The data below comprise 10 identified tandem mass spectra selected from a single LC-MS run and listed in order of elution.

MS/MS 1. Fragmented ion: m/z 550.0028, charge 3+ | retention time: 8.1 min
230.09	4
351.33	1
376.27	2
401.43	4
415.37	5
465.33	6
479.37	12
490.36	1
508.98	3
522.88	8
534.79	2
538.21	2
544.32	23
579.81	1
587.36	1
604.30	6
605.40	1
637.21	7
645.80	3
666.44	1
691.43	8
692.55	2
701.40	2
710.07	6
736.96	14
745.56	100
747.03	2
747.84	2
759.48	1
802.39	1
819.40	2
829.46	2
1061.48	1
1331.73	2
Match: [+229.1629]-K[+229.1629]GGQQSGGNK[+229.1629] [high]
Modifications: a TMT 6/10/11-plex tag on the N-terminus, a TMT 6/10/11-plex tag on K1 and a TMT 6/10/11-plex tag on K10 | Theoretical neutral mass: 1646.9673 Da | Cleavages seen: 6 of 9
Interpreted peaks:
| m/z | ion |
|---|---|
| 376.27 | y1 |
| 604.30 | y4 |
| 691.43 | y5 |
| 819.40 | y6 |
| 1061.48 | y9 |
| 587.36 | b1 |
| 701.40 | b3 |
| 829.46 | b4 |
| 415.37 | b4²⁺ |
| 479.37 | b5²⁺ |
| 637.21 | b9²⁺ |
| 465.33 | y7-H2O²⁺ |
| 544.32 | prec-H2O³⁺ |
| 605.40 | y4 13C |
| 692.55 | y5 13C |

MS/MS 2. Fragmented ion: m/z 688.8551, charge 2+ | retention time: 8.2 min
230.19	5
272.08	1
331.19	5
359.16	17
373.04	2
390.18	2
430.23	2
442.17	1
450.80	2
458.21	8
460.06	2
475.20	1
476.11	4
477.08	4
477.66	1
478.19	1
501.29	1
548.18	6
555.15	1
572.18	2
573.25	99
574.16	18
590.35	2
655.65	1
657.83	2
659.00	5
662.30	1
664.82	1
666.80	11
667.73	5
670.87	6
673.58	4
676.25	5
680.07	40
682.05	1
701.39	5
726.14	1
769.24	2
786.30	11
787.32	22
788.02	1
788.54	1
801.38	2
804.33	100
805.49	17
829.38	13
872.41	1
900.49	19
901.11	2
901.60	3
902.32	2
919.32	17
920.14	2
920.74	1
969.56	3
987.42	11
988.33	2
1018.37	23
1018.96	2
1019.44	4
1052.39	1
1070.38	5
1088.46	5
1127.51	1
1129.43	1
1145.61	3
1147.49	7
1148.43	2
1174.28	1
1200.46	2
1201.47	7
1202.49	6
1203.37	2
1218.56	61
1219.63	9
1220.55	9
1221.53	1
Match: [+229.1629]-EVDQQASTGGR [high]
Modifications: a TMT 6/10/11-plex tag on the N-terminus | Theoretical neutral mass: 1375.6895 Da | Cleavages seen: 10 of 10
Interpreted peaks:
| m/z | ion |
|---|---|
| 390.18 | y4 |
| 477.08 | y5 |
| 548.18 | y6 |
| 676.25 | y7 |
| 804.33 | y8 |
| 919.32 | y9 |
| 1018.37 | y10 |
| 359.16 | b1 |
| 458.21 | b2 |
| 573.25 | b3 |
| 701.39 | b4 |
| 829.38 | b5 |
| 900.49 | b6 |
| 987.42 | b7 |
| 1088.46 | b8 |
| 1145.61 | b9 |
| 1202.49 | b10 |
| 373.04 | y4-NH3 |
| 786.30 | y8-H2O |
| 787.32 | y8-NH3 |
| 969.56 | b7-H2O |
| 1070.38 | b8-H2O |
| 331.19 | a1 |
| 430.23 | a2 |
| 801.38 | a5 |
| 680.07 | prec-H2O²⁺ |
| 574.16 | b3 13C |
| 805.49 | y8 13C |
| 920.14 | y9 13C |
| 988.33 | b7 13C |
| 1203.37 | b10 13C |

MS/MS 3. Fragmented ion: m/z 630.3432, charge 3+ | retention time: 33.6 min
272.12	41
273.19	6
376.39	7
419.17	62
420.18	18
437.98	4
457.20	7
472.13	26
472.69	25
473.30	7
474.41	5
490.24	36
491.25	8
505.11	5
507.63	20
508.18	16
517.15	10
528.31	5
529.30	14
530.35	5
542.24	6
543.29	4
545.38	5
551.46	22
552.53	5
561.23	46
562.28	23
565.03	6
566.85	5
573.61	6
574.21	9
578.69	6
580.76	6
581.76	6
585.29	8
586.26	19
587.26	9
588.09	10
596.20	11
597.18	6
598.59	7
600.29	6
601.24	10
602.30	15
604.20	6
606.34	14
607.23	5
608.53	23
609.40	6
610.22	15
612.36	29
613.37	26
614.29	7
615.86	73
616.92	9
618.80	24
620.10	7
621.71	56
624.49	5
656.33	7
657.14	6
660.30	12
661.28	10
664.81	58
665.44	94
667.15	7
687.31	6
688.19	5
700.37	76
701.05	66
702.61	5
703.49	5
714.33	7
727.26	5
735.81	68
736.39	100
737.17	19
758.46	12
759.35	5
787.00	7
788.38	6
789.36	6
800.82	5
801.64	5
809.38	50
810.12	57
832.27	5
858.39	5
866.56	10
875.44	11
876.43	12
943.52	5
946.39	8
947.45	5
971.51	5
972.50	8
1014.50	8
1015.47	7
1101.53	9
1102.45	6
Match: [+229.1629]-TQEVANAASQVAAFPR [fairly high]
Modifications: a TMT 6/10/11-plex tag on the N-terminus | Theoretical neutral mass: 1888.0006 Da | Cleavages seen: 11 of 15
Interpreted peaks:
| m/z | ion |
|---|---|
| 272.12 | y2 |
| 419.17 | y3 |
| 490.24 | y4 |
| 561.23 | y5 |
| 660.30 | y6 |
| 788.38 | y7 |
| 875.44 | y8 |
| 946.39 | y9 |
| 602.30 | y12²⁺ |
| 588.09 | b3 |
| 687.31 | b4 |
| 758.46 | b5 |
| 943.52 | b7 |
| 1014.50 | b8 |
| 507.63 | b8²⁺ |
| 1101.53 | b9 |
| 551.46 | b9²⁺ |
| 664.81 | b11²⁺ |
| 700.37 | b12²⁺ |
| 736.39 | b13²⁺ |
| 809.38 | b14²⁺ |
| 606.34 | b10-H2O²⁺ |
| 472.13 | y4-H2O or b7²⁺ |
| 420.18 | y3 13C |
| 491.25 | y4 13C |
| 562.28 | y5 13C |
| 759.35 | b5 13C |
| 947.45 | y9 13C |
| 1102.45 | b9 13C |

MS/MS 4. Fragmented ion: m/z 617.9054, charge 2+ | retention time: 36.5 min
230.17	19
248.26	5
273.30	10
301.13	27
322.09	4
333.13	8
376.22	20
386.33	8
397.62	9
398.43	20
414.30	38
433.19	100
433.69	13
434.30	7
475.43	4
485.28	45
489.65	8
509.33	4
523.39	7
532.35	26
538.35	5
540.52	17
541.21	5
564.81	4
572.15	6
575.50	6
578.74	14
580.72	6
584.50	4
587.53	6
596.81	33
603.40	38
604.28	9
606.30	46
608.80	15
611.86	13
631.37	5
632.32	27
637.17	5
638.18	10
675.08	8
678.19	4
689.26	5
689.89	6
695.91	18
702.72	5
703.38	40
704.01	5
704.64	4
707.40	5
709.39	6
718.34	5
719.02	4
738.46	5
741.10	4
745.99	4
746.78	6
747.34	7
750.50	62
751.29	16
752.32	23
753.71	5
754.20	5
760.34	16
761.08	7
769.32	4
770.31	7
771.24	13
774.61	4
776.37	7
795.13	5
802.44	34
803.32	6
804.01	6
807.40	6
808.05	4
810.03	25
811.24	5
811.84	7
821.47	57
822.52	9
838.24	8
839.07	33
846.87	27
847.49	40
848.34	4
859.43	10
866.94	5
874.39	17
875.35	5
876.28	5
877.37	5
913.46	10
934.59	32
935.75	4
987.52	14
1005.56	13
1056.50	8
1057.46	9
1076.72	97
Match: [+229.1629]-AIAFAVGK[+229.1629] [high]
Modifications: a TMT 6/10/11-plex tag on the N-terminus and a TMT 6/10/11-plex tag on K8 | Theoretical neutral mass: 1233.7851 Da | Cleavages seen: 7 of 7
Interpreted peaks:
| m/z | ion |
|---|---|
| 376.22 | y1 |
| 433.19 | y2 |
| 532.35 | y3 |
| 603.40 | y4 |
| 750.50 | y5 |
| 821.47 | y6 |
| 934.59 | y7 |
| 301.13 | b1 |
| 414.30 | b2 |
| 485.28 | b3 |
| 632.32 | b4 |
| 703.38 | b5 |
| 802.44 | b6 |
| 859.43 | b7 |
| 273.30 | a1 |
| 386.33 | a2 |
| 608.80 | prec-H2O²⁺ |
| 604.28 | y4 13C |
| 803.32 | b6 13C |
| 822.52 | y6 13C |
| 935.75 | y7 13C |

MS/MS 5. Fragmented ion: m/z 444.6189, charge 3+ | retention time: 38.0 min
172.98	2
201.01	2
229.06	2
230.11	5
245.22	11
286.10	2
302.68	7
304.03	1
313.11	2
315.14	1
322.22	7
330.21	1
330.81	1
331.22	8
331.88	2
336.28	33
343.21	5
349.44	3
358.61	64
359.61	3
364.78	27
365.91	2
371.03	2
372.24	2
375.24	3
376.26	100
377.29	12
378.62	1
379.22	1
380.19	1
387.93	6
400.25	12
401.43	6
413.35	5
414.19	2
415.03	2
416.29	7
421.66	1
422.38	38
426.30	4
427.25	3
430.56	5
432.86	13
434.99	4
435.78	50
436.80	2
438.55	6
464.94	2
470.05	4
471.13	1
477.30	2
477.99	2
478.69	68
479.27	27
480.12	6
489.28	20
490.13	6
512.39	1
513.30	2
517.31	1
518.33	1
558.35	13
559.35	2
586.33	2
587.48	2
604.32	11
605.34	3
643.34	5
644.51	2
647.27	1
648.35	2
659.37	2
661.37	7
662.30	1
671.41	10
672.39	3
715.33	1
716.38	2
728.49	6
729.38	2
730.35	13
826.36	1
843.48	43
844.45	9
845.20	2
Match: [+229.1629]-ITNLGDLK[+229.1629] [high]
Modifications: a TMT 6/10/11-plex tag on the N-terminus and a TMT 6/10/11-plex tag on K8 | Theoretical neutral mass: 1330.8226 Da | Cleavages seen: 6 of 7
Interpreted peaks:
| m/z | ion |
|---|---|
| 376.26 | y1 |
| 489.28 | y2 |
| 245.22 | y2²⁺ |
| 604.32 | y3 |
| 302.68 | y3²⁺ |
| 661.37 | y4 |
| 331.22 | y4²⁺ |
| 387.93 | y5²⁺ |
| 343.21 | b1 |
| 558.35 | b3 |
| 671.41 | b4 |
| 336.28 | b4²⁺ |
| 728.49 | b5 |
| 364.78 | b5²⁺ |
| 843.48 | b6 |
| 422.38 | b6²⁺ |
| 478.69 | b7²⁺ |
| 435.78 | y6-H2O²⁺ |
| 426.30 | b2-H2O |
| 416.29 | a2 |
| 377.29 | y1 13C |
| 490.13 | y2 13C |
| 559.35 | b3 13C |
| 605.34 | y3 13C |
| 662.30 | y4 13C |
| 672.39 | b4 13C |
| 729.38 | b5 13C |
| 844.45 | b6 13C |

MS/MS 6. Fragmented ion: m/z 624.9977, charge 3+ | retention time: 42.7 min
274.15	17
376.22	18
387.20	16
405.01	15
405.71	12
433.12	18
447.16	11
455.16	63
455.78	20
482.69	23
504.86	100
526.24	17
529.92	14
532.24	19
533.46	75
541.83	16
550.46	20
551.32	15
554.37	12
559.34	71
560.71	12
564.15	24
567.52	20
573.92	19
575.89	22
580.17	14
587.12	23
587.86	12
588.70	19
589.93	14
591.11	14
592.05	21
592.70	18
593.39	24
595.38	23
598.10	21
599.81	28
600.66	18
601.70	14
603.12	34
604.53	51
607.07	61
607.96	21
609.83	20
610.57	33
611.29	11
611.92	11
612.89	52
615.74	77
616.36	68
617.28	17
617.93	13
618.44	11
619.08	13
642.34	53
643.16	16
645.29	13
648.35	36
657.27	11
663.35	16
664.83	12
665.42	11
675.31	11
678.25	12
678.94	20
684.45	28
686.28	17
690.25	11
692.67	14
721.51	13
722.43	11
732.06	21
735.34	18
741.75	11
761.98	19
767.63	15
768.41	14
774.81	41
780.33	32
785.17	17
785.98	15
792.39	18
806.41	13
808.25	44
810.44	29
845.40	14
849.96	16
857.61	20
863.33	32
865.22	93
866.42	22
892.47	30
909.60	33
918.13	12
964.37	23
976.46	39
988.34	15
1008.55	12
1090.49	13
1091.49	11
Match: [+229.1629]-ELGIPAVVGC[+57.0215]GDATER [high]
Modifications: a TMT 6/10/11-plex tag on the N-terminus and carbamidomethylation on C10 | Theoretical neutral mass: 1871.9614 Da | Cleavages seen: 8 of 15
Interpreted peaks:
| m/z | ion |
|---|---|
| 405.01 | y3 |
| 648.35 | y6 |
| 808.25 | y7 |
| 865.22 | y8 |
| 433.12 | y8²⁺ |
| 964.37 | y9 |
| 482.69 | y9²⁺ |
| 532.24 | y10²⁺ |
| 616.36 | y12²⁺ |
| 642.34 | b4 |
| 810.44 | b6 |
| 909.60 | b7 |
| 1008.55 | b8 |
| 504.86 | b8²⁺ |
| 533.46 | b9²⁺ |
| 849.96 | b15²⁺ |
| 792.39 | b6-H2O |
| 604.53 | b10-H2O²⁺ |
| 643.16 | b4 13C |
| 866.42 | y8 13C |

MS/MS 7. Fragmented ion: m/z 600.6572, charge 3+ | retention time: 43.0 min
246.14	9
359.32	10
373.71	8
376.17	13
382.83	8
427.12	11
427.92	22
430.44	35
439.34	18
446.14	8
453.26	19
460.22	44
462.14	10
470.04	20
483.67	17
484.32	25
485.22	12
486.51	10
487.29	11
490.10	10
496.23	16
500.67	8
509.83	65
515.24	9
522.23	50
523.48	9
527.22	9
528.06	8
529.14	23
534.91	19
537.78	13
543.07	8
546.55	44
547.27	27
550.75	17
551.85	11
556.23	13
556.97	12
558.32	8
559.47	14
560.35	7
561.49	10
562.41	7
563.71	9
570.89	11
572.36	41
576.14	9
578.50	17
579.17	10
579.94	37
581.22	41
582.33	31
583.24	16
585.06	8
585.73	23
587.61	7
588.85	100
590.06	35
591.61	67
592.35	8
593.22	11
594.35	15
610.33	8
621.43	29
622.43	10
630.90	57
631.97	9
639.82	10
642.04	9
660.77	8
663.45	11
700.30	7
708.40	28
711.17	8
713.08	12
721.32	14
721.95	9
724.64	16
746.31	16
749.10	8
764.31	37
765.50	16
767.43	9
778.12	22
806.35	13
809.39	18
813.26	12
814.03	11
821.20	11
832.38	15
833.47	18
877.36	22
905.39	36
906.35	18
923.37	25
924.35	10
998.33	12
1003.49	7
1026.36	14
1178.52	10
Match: [+229.1629]-GFGGDTLNTSVYIAR [high]
Modifications: a TMT 6/10/11-plex tag on the N-terminus | Theoretical neutral mass: 1798.9417 Da | Cleavages seen: 8 of 14
Interpreted peaks:
| m/z | ion |
|---|---|
| 246.14 | y2 |
| 359.32 | y3 |
| 522.23 | y4 |
| 621.43 | y5 |
| 708.40 | y6 |
| 809.39 | y7 |
| 923.37 | y8 |
| 462.14 | y8²⁺ |
| 764.31 | b6 |
| 382.83 | b6²⁺ |
| 877.36 | b7 |
| 439.34 | b7²⁺ |
| 496.23 | b8²⁺ |
| 546.55 | b9²⁺ |
| 639.82 | b11²⁺ |
| 721.32 | b12²⁺ |
| 778.12 | b13²⁺ |
| 746.31 | b6-H2O |
| 430.44 | b7-H2O²⁺ |
| 581.22 | b10-H2O²⁺ |
| 630.90 | b11-H2O²⁺ |
| 622.43 | y5 13C |
| 765.50 | b6 13C |
| 924.35 | y8 13C |

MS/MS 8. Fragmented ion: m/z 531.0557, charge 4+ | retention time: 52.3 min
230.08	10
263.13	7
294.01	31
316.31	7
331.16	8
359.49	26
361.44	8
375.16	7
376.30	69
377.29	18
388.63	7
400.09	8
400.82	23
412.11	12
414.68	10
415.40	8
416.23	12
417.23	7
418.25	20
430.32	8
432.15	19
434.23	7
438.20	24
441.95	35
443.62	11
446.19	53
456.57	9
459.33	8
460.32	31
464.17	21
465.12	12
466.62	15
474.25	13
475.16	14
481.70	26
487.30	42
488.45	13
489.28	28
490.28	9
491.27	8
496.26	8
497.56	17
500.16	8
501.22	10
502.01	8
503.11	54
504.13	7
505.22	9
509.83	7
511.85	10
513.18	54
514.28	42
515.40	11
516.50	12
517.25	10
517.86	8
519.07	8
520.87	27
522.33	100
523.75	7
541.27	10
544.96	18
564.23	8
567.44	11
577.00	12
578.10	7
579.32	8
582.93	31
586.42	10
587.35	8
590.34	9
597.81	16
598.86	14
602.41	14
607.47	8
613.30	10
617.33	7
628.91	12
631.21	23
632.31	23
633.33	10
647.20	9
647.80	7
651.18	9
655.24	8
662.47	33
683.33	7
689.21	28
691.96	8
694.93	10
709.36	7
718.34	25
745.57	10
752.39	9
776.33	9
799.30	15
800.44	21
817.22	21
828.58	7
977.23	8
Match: [+229.1629]-STLTPVVISNM[+15.9949]DEIK[+229.1629] [high]
Modifications: a TMT 6/10/11-plex tag on the N-terminus, oxidation on M11 and a TMT 6/10/11-plex tag on K15 | Theoretical neutral mass: 2120.1805 Da | Cleavages seen: 10 of 14
Interpreted peaks:
| m/z | ion |
|---|---|
| 376.30 | y1 |
| 489.28 | y2 |
| 541.27 | y7²⁺ |
| 597.81 | y8²⁺ |
| 647.20 | y9²⁺ |
| 745.57 | y11²⁺ |
| 418.25 | b2 |
| 632.31 | b4 |
| 828.58 | b6 |
| 520.87 | b8²⁺ |
| 564.23 | b9²⁺ |
| 694.93 | b11²⁺ |
| 752.39 | b12²⁺ |
| 400.09 | b2-H2O |
| 513.18 | b3-H2O |
| 503.11 | a3 |
| 377.29 | y1 13C |
| 490.28 | y2 13C |
| 633.33 | b4 13C |

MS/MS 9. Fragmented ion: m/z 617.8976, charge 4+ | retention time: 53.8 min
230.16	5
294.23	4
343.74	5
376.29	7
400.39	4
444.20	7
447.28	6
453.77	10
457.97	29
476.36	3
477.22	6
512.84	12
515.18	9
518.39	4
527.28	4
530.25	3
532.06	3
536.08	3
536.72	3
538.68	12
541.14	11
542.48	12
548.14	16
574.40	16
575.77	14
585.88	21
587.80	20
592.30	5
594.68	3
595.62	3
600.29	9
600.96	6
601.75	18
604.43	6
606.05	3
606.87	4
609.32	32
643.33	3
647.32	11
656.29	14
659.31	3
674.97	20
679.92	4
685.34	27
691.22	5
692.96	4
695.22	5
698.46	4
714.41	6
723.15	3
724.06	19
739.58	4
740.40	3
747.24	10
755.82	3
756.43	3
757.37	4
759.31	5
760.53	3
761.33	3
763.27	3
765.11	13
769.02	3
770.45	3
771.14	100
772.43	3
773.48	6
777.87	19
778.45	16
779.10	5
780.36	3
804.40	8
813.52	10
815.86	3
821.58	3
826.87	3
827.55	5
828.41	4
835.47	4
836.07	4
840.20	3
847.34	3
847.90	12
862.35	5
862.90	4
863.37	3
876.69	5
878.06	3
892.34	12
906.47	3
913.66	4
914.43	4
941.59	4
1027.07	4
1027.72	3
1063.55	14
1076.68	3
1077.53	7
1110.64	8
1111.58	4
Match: [+229.1629]-K[+229.1629]VLDSK[+229.1629]PSVLALNIQR [high]
Modifications: a TMT 6/10/11-plex tag on the N-terminus, a TMT 6/10/11-plex tag on K1 and a TMT 6/10/11-plex tag on K6 | Theoretical neutral mass: 2467.5459 Da | Cleavages seen: 9 of 15
Interpreted peaks:
| m/z | ion |
|---|---|
| 530.25 | y4 |
| 643.33 | y5 |
| 714.41 | y6 |
| 827.55 | y7 |
| 1110.64 | y10 |
| 777.87 | y12²⁺ |
| 892.34 | y14²⁺ |
| 457.97 | b4²⁺ |
| 515.18 | b8³⁺ |
| 548.14 | b9³⁺ |
| 585.88 | b10³⁺ |
| 609.32 | b11³⁺ |
| 647.32 | b12³⁺ |
| 685.34 | b13³⁺ |
| 828.41 | y7 13C |
| 1111.58 | y10 13C |

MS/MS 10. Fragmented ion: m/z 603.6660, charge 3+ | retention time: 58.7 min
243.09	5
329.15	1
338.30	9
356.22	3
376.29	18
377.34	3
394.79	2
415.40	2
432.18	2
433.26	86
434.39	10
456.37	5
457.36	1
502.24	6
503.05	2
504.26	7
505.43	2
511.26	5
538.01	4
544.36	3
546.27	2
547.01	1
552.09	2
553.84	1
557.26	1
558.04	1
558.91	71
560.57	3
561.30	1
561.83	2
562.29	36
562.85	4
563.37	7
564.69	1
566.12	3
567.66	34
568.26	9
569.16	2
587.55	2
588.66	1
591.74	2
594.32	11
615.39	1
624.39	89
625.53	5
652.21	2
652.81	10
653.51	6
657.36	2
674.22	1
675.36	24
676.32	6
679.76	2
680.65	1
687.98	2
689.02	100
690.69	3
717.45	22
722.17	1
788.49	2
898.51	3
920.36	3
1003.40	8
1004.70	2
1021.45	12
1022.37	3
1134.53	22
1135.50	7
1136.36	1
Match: [+229.1629]-LTDDDMTIIEGK[+229.1629] [high]
Modifications: a TMT 6/10/11-plex tag on the N-terminus and a TMT 6/10/11-plex tag on K12 | Theoretical neutral mass: 1807.9643 Da | Cleavages seen: 6 of 11
Interpreted peaks:
| m/z | ion |
|---|---|
| 376.29 | y1 |
| 433.26 | y2 |
| 562.29 | y3 |
| 675.36 | y4 |
| 338.30 | y4²⁺ |
| 394.79 | y5²⁺ |
| 920.36 | b6 |
| 1021.45 | b7 |
| 1134.53 | b8 |
| 567.66 | b8²⁺ |
| 624.39 | b9²⁺ |
| 689.02 | b10²⁺ |
| 717.45 | b11²⁺ |
| 544.36 | y3-H2O |
| 1003.40 | b7-H2O |
| 558.91 | b8-H2O²⁺ |
| 679.76 | b10-H2O²⁺ |
| 377.34 | y1 13C |
| 434.39 | y2 13C |
| 676.32 | y4 13C |
| 1022.37 | b7 13C |

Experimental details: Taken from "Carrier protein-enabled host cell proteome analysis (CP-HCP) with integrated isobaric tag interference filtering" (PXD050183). The biological source of the sample is Escherichia coli. Recorded for this sample: strain: DH5-alpha; material: cell lysate digest; medium: LB broth. Protein digestion was performed with trypsin. Instrument: Orbitrap Fusion, CID. Fragment m/z values are accurate only to about 0.5.